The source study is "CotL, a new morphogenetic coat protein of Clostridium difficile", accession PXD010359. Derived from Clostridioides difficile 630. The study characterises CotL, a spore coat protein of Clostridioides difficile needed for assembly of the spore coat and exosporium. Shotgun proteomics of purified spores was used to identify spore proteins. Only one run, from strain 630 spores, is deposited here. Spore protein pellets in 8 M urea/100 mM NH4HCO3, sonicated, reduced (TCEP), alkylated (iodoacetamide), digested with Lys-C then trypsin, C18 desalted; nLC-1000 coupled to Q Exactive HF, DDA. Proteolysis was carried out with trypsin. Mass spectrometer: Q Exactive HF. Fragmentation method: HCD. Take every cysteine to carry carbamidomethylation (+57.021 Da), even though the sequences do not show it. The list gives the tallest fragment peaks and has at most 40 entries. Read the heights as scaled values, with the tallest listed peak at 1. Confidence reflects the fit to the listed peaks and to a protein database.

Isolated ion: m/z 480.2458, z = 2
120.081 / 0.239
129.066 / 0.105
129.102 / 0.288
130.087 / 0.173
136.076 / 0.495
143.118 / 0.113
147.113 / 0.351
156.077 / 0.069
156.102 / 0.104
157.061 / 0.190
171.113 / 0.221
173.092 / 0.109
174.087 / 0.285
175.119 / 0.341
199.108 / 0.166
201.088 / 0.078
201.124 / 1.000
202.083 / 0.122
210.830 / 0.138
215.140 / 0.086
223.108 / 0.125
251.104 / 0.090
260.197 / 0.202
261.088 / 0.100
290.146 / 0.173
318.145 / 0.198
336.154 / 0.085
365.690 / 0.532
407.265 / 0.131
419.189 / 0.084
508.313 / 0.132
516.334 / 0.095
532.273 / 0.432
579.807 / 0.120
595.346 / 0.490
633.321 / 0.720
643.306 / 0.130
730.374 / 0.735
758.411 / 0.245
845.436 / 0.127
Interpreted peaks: 147.113 = y1 +K, 260.197 = y2 +L, 407.265 = y3 +F, 508.313 = y4 +T, 595.346 = y5 +S, 758.411 = y6 +Y, 845.436 = y7 +S, 202.083 = b2 +NS, 129.102 = y1-H2O, 130.087 = y1-NH3, 174.087 = a2, 318.145 = internal STF-H2O, 336.154 = internal STF, 120.081 = F immonium, 136.076 = Y immonium
Assignment: NSYSTFLK
Match confidence: almost certain
Modifications: none
Formula: C44H66N10O14
Precursor mass error: +1.1 ppm
Share of listed intensity explained: 37%
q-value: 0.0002
Order not fixed by the main ion series: none